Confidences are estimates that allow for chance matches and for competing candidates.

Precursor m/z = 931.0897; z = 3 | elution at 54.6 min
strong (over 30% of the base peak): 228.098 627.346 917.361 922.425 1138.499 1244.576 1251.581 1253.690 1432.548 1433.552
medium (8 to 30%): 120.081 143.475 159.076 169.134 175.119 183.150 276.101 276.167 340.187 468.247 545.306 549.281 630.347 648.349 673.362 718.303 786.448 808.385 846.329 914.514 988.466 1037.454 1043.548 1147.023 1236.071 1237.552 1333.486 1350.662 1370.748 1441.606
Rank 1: (cam)-DMPVENYDKYEVLTDNC(cam)VC(cam)ITR (doubtful, 15%); or D(cam)MPVENYDKYEVLTDNC(cam)VC(cam)ITR (doubtful, 15%)
Precursor neutral mass: 2790.247 Da
Ions assigned (first sequence): 175.12 -> y1, 276.10 -> a2, 276.17 -> y2, 549.28 -> y4, 630.35 -> y5-H2O, 648.35 -> y5, 718.30 -> int PVENYD, 808.39 -> y6, 922.43 -> y7, 1037.45 -> y8, 1138.50 -> y9, 1236.07 -> y20-NH3²⁺, 1244.58 -> y20²⁺, 1251.58 -> y10, 1350.66 -> y11, 1441.61 -> b11

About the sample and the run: This one is from Caenorhabditis elegans. Enzymatic digestion was performed using trypsin. Spectra were acquired on Orbitrap Ascend.